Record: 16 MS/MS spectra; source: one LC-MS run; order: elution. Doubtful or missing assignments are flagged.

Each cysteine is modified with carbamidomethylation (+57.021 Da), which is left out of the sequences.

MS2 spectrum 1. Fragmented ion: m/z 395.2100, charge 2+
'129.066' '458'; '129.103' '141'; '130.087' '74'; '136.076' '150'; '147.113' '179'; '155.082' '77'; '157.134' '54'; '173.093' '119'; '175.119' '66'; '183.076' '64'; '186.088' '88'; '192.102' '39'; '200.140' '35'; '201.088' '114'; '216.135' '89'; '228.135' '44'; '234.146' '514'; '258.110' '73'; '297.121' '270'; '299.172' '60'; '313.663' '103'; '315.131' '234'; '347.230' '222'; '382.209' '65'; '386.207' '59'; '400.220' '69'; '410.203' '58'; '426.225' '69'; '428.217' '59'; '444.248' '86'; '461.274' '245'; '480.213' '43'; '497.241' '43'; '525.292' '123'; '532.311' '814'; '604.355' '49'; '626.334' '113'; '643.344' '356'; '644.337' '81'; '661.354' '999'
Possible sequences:
- QEAVSQK (85%)
- QEAEKGK (5%)
The fragments do not clearly separate these candidates.
Labelled peaks under the best match:
129.103	y(1)-H2O
130.087	y(1)-NH3
147.113	y(1)
173.093	internal EA-CO
183.076	internal EA-H2O
201.088	internal EA
258.110	b(2)
386.207	p-H2O^2
400.220	a(4)
410.203	b(4)-H2O
428.217	b(4)
444.248	y(4)-NH3
461.274	y(4)
497.241	b(5)-H2O
532.311	y(5)
643.344	y(6)-H2O
661.354	y(6)

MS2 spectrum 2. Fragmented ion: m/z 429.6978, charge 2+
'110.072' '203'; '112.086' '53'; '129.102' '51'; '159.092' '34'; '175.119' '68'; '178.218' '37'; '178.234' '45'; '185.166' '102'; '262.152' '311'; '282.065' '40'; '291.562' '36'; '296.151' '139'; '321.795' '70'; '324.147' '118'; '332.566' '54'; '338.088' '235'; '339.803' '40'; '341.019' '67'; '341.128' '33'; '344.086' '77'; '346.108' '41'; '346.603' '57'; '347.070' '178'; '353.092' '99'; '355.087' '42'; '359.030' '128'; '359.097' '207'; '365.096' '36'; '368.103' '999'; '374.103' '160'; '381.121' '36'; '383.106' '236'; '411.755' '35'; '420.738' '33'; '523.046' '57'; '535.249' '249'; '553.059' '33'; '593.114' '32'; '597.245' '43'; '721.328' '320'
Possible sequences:
- HWSDASR (90%)
Labelled peaks:
110.072	H immonium
112.086	R-NH3 immonium
159.092	W immonium
175.119	y(1)
262.152	y(2)
296.151	a(2)
324.147	b(2)
535.249	y(5)
597.245	b(5)
721.328	y(6)

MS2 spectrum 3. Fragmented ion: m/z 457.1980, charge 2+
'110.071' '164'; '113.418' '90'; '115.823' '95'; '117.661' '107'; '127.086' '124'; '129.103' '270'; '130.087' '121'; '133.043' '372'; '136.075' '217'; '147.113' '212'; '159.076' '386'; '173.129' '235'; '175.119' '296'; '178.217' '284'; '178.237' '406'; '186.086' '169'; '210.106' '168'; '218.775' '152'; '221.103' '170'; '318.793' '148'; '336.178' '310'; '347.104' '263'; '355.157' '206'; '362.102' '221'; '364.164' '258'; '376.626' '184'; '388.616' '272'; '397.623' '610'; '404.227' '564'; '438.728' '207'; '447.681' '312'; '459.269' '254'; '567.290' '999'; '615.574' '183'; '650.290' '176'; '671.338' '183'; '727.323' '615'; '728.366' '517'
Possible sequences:
- DACYTGAR (95%)
Labelled peaks:
133.043	C(cam) immonium
136.075	Y immonium
159.076	a(2)
175.119	y(1)
347.104	b(3)
355.157	y(6)-H2O^2
364.164	y(6)^2
404.227	y(4)
567.290	y(5)
727.323	y(6)

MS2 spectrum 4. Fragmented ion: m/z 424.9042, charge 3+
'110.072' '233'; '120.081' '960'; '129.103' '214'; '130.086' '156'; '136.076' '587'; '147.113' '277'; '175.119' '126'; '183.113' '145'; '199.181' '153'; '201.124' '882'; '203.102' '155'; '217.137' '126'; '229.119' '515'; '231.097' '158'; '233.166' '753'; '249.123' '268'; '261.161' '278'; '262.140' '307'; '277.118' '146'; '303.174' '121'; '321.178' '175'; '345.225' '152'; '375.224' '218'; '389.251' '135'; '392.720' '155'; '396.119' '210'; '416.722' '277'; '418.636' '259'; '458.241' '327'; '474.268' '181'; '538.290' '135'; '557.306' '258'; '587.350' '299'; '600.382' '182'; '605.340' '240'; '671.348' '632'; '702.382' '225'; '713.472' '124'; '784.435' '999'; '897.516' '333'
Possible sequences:
- VEFLLNVHSSK (99%)
Labelled peaks:
110.072	H immonium
120.081	F immonium
129.103	y(1)-H2O
130.086	y(1)-NH3
147.113	y(1)
201.124	a(2)
229.119	b(2)
233.166	internal FL-CO
249.123	internal EF-CO
261.161	internal FL
277.118	internal EF
321.178	y(3)
392.720	y(7)^2
458.241	y(4)
557.306	y(5)
671.348	y(6)
784.435	y(7)
897.516	y(8)

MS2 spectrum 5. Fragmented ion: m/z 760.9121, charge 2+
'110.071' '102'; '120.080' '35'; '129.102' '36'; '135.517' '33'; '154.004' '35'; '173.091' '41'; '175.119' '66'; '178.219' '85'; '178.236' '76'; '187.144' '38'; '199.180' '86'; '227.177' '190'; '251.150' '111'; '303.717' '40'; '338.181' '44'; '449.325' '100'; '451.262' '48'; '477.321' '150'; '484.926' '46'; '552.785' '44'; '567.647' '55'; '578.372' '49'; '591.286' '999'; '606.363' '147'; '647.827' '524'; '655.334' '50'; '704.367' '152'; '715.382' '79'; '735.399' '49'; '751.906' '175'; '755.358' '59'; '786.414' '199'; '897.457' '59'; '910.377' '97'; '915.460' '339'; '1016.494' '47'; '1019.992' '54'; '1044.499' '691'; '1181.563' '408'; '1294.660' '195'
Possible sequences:
- LLLHEEATYIYR (99%)
Labelled peaks:
110.071	H immonium
173.091	internal AT
175.119	y(1)
199.180	a(2)
227.177	b(2)
251.150	internal LH
338.181	y(2)
449.325	a(4)
451.262	y(3)
477.321	b(4)
591.286	y(9)^2
606.363	b(5)
647.827	y(10)^2
704.367	y(11)^2
715.382	y(5)
735.399	b(6)
751.906	p-H2O^2
786.414	y(6)
897.457	y(7)-H2O
915.460	y(7)
1044.499	y(8)
1181.563	y(9)
1294.660	y(10)

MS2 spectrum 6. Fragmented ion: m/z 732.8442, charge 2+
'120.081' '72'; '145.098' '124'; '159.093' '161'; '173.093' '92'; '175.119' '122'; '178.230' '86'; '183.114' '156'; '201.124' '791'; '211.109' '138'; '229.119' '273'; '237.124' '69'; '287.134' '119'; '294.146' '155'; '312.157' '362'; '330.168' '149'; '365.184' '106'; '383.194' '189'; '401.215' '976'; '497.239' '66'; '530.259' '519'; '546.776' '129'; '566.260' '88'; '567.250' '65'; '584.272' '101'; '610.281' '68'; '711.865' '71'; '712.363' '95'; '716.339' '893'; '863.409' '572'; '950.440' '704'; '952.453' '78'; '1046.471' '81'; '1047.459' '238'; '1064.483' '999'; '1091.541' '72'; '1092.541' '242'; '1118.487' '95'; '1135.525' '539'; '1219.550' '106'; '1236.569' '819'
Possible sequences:
- EVTANSFWEPER (99%)
Labelled peaks:
120.081	F immonium
145.098	internal TA-CO
159.093	W immonium
173.093	internal TA
175.119	y(1)
201.124	a(2)
211.109	b(2)-H2O
229.119	b(2)
287.134	y(2)-NH3
312.157	b(3)-H2O
330.168	b(3)
383.194	b(4)-H2O
401.215	y(3)
497.239	b(5)-H2O
530.259	y(4)
584.272	b(6)-H2O
610.281	y(10)-NH3^2
716.339	y(5)
863.409	y(6)
950.440	y(7)
1046.471	b(9)-H2O
1118.487	y(9)-NH3
1135.525	y(9)
1219.550	y(10)-NH3
1236.569	y(10)

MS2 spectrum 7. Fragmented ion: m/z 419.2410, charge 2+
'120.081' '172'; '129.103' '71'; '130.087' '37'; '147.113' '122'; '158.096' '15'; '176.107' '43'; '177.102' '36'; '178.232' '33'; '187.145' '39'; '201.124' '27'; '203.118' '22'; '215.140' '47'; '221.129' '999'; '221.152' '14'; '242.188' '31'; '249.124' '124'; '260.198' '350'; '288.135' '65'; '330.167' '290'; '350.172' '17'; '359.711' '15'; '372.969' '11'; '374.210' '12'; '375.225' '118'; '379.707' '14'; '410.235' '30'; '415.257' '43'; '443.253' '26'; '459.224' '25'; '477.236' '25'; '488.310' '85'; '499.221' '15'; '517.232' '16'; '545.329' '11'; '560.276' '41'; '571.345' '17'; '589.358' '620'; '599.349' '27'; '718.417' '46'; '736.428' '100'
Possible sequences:
- TFTLDIK (99%)
Labelled peaks:
120.081	F immonium
129.103	y(1)-H2O
130.087	y(1)-NH3
147.113	y(1)
187.145	internal TL-CO
215.140	internal TL
221.129	a(2)
242.188	y(2)-H2O
249.124	b(2)
260.198	y(2)
330.167	internal TLD
350.172	b(3)
359.711	y(6)-H2O^2
375.225	y(3)
410.235	p-H2O^2
443.253	internal TLDI
477.236	internal FTLD
488.310	y(4)
560.276	b(5)-H2O
571.345	y(5)-H2O
589.358	y(5)
718.417	y(6)-H2O
736.428	y(6)

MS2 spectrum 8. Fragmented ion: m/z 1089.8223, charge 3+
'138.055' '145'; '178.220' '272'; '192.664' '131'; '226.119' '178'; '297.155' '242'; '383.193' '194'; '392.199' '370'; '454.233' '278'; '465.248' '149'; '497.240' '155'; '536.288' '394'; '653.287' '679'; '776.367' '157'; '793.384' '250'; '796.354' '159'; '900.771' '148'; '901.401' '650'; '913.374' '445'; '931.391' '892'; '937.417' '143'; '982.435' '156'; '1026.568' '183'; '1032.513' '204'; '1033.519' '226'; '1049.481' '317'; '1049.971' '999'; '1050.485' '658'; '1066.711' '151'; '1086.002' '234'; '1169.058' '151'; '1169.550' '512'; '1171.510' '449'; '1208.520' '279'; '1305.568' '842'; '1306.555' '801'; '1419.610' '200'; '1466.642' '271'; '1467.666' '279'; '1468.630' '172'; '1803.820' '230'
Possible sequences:
- CSETPEQVPAAPQAPGVENPPEADCMIGMGK (90%)
Labelled peaks:
226.119	internal APG
297.155	internal APQ
383.193	internal PGVE
392.199	y(4)
454.233	internal PEQV
465.248	internal PAAPQ
497.240	internal PGVEN
536.288	internal PAAPQA
653.287	y(12)^2
796.354	y(7)
901.401	y(17)^2
913.374	b(8)-H2O
931.391	b(8)
1049.481	y(20)^2
1169.058	y(23)^2
1208.520	y(11)
1305.568	y(12)
1419.610	y(13)
1466.642	b(14)

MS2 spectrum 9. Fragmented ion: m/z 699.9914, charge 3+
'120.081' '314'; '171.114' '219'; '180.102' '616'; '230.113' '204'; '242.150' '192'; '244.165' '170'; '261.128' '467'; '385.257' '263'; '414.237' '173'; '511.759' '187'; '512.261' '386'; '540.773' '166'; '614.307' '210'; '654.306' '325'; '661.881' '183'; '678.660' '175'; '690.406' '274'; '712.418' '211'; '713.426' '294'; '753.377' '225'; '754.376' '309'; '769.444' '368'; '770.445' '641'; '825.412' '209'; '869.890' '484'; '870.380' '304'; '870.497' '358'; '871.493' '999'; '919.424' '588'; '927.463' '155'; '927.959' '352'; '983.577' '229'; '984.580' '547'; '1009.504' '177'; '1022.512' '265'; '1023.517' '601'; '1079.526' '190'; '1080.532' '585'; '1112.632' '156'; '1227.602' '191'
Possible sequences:
- IM[Oxidation]VGADSVQCYHFGWSPK (60%)
Labelled peaks:
120.081	F immonium
244.165	y(2)
261.128	b(2)
678.660	p-CH4SO^3
869.890	y(15)^2
919.424	y(16)^2
Probably co-isolated: LATQLTGPVMPIR [z=2] - y(3) 385.257, b(4) 414.237, y(6) 712.418, y(7) 769.444, y(9) 983.577

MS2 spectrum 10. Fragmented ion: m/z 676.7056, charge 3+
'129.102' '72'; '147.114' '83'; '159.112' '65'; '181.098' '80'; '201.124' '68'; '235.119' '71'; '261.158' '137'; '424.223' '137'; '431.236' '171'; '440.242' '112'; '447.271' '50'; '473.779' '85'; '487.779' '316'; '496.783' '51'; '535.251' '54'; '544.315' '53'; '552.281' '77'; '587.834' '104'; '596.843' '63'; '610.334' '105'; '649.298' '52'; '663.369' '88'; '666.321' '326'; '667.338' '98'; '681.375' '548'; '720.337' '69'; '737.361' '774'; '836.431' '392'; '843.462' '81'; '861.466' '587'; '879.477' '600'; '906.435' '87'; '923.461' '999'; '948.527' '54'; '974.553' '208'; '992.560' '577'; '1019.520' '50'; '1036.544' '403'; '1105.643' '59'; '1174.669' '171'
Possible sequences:
- HPVLYAPTILSVANQYNK (99%)
Labelled peaks:
129.102	y(1)-H2O
147.114	y(1)
201.124	internal LS
235.119	b(2)
261.158	y(2)
424.223	y(3)
431.236	b(8)-H2O^2
440.242	b(8)^2
447.271	b(4)
487.779	b(9)-H2O^2
496.783	b(9)^2
535.251	y(4)-NH3
544.315	b(10)-H2O^2
552.281	y(4)
587.834	b(11)-H2O^2
596.843	b(11)^2
610.334	b(5)
649.298	y(5)-NH3
663.369	b(6)-H2O
666.321	y(5)
681.375	b(6)
720.337	y(6)-NH3
737.361	y(6)
836.431	y(7)
861.466	b(8)-H2O
879.477	b(8)
906.435	y(8)-NH3
923.461	y(8)
974.553	b(9)-H2O
992.560	b(9)
1019.520	y(9)-NH3
1036.544	y(9)
1105.643	b(10)
1174.669	b(11)-H2O

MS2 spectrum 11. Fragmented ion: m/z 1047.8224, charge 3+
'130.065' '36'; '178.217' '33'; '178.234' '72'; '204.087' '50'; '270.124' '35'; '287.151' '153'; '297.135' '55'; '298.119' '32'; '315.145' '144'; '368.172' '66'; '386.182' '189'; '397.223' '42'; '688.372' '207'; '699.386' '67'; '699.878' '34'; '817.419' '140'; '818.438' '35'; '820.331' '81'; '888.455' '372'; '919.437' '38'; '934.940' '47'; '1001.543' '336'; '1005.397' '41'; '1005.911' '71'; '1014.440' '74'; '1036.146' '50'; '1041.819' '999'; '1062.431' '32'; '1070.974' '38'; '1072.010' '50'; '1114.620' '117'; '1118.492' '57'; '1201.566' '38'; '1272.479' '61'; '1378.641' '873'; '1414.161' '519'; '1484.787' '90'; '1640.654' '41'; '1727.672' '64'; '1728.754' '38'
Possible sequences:
- QWAPEEEEEREEDSPWLLAEGQQLSR (90%)
Labelled peaks:
287.151	a(2)
297.135	b(2)-H2O
298.119	b(2)-NH3
315.145	b(2)
368.172	b(3)-H2O
386.182	b(3)
397.223	internal PWL
688.372	y(6)
699.386	y(12)^2
817.419	y(7)
820.331	b(13)-H2O^2
888.455	y(8)
1001.543	y(9)
1005.397	b(16)-H2O^2
1005.911	b(16)-NH3^2
1041.819	p-H2O^3
1062.431	b(17)-NH3^2
1070.974	b(17)^2
1072.010	y(18)^2
1114.620	y(10)
1118.492	b(18)-H2O^2
1378.641	y(23)^2
1414.161	y(24)^2
1484.787	y(13)
1640.654	b(13)-NH3
1727.672	b(14)-NH3

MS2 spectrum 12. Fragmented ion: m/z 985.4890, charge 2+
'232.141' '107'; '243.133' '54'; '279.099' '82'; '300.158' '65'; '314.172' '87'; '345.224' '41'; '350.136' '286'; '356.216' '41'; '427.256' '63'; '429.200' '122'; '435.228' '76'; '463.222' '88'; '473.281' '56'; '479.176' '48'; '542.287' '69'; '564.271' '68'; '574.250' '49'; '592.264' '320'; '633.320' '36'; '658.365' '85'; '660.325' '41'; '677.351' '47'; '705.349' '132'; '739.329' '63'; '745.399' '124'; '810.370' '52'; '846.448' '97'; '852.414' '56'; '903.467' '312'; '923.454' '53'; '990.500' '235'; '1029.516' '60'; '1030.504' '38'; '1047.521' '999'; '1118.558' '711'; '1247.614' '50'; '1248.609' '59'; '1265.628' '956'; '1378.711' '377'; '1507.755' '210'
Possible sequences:
- YDALEIFAGSGTSGQQLGR (99%)
Labelled peaks:
232.141	y(2)
243.133	internal LE
279.099	b(2)
300.158	internal DAL
314.172	internal ALE
345.224	y(3)
350.136	b(3)
427.256	internal ALEI
429.200	internal DALE
435.228	a(4)
463.222	b(4)
473.281	y(4)
564.271	a(5)
574.250	b(5)-H2O
592.264	b(5)
633.320	y(13)^2
658.365	y(6)
677.351	a(6)
705.349	b(6)
745.399	y(7)
846.448	y(8)
852.414	b(7)
903.467	y(9)
923.454	b(8)
990.500	y(10)
1029.516	y(11)-H2O
1030.504	y(11)-NH3
1047.521	y(11)
1118.558	y(12)
1247.614	y(13)-H2O
1248.609	y(13)-NH3
1265.628	y(13)
1378.711	y(14)
1507.755	y(15)

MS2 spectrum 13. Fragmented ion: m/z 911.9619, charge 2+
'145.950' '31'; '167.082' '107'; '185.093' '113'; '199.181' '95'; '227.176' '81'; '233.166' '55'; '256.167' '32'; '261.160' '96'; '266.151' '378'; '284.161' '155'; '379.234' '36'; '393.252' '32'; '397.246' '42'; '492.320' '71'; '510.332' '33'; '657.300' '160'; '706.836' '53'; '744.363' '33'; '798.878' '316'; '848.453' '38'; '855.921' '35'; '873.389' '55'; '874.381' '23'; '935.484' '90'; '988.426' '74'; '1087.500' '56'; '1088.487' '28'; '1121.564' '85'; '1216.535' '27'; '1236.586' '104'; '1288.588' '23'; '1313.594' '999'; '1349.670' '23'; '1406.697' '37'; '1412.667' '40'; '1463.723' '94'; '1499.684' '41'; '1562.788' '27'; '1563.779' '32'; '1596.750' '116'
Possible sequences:
- ILPSVPEVDESTDFFK (99%)
Labelled peaks:
167.082	internal PS-H2O
185.093	internal PS
199.181	a(2)
227.176	b(2)
266.151	internal PSV-H2O
284.161	internal PSV
393.252	b(4)-H2O
397.246	internal LPSV
492.320	b(5)-H2O
510.332	b(5)
657.300	y(11)^2
706.836	y(12)^2
744.363	y(6)
798.878	y(14)^2
873.389	y(7)
988.426	y(8)
1087.500	y(9)
1216.535	y(10)
1313.594	y(11)
1412.667	y(12)
1499.684	y(13)
1596.750	y(14)

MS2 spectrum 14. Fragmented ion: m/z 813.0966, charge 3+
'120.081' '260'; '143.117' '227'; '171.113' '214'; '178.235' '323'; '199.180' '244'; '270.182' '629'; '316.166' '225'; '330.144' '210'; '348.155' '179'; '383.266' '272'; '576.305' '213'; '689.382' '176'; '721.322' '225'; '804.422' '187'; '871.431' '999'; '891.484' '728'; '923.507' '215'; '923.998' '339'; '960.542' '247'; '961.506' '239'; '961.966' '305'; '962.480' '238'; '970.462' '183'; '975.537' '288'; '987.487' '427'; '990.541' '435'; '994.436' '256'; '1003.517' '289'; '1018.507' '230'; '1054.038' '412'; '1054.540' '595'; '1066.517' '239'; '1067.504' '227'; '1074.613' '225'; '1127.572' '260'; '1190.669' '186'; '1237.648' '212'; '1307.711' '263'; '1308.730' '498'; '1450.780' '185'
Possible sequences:
- QNFNLQLEPYSLVTTLNSDLK (90%)
Labelled peaks:
120.081	F immonium
330.144	internal PYS-H2O
348.155	internal PYS
576.305	y(5)
689.382	y(6)
891.484	y(8)
970.462	b(8)-NH3
987.487	b(8)
990.541	y(9)
1066.517	b(9)-H2O
1067.504	b(9)-NH3
1190.669	y(11)
1450.780	y(13)

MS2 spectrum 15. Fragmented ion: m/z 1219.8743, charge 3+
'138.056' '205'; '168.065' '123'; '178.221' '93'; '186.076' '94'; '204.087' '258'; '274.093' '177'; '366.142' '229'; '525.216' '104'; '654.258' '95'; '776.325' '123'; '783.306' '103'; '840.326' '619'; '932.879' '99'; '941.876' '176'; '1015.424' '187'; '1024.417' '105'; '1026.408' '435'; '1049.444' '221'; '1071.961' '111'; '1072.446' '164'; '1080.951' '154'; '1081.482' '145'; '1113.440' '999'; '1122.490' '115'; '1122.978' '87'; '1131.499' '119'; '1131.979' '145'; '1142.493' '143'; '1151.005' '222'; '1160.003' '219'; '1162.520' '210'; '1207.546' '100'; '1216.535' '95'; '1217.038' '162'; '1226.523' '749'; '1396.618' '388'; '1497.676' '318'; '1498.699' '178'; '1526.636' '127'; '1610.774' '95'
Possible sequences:
- DSCQGDSGGPHVTEVEGTSFLTGIISWGEECAM[Oxidation]K (90%)
Labelled peaks:
525.216	y(4)
654.258	y(5)
776.325	y(7)-CH4SO
783.306	y(6)
840.326	y(7)
941.876	b(19)-H2O^2
1015.424	b(20)-H2O^2
1024.417	b(20)^2
1026.408	y(8)
1049.444	y(9)-CH4SO
1071.961	b(21)-H2O^2
1072.446	b(21)-NH3^2
1080.951	b(21)^2
1113.440	y(9)
1122.490	b(22)-H2O^2
1122.978	b(22)-NH3^2
1131.499	b(22)^2
1151.005	b(23)-H2O^2
1160.003	b(23)^2
1162.520	y(10)-CH4SO
1207.546	b(24)-H2O^2
1216.535	b(24)^2
1217.038	b(24)^2 M+1
1226.523	y(10)
1396.618	y(12)
1497.676	y(13)
1526.636	b(15)
1610.774	y(14)

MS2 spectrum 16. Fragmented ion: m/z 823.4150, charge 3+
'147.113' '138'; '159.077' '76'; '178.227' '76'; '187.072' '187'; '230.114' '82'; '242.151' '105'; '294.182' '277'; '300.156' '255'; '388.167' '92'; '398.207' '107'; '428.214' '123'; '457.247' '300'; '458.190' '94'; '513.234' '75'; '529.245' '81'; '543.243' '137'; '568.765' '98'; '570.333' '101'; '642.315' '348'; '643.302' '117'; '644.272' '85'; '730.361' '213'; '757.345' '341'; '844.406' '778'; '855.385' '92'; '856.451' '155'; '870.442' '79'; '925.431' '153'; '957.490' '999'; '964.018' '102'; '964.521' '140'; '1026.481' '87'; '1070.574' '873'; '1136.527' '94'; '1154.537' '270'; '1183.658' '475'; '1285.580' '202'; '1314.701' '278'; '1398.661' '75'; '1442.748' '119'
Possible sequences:
- DALQDVDPATQMLLLNCLYFK (99%)
Labelled peaks:
147.113	y(1)
159.077	a(2)
187.072	b(2)
230.114	internal TQ
242.151	internal LQ
294.182	y(2)
300.156	b(3)
388.167	internal LNC
398.207	internal PATQ
428.214	b(4)
457.247	y(3)
458.190	internal QDVD
529.245	internal PATQM
543.243	b(5)
570.333	y(4)
642.315	b(6)
730.361	y(5)
757.345	b(7)
844.406	y(6)
856.451	y(14)^2
925.431	b(9)
957.490	y(7)
1026.481	b(10)
1070.574	y(8)
1136.527	b(11)-H2O
1154.537	b(11)
1183.658	y(9)
1285.580	b(12)
1314.701	y(10)
1398.661	b(13)
1442.748	y(11)

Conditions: Digest: trypsin. MS2 spectra: HCD, acquired on Orbitrap Fusion Lumos.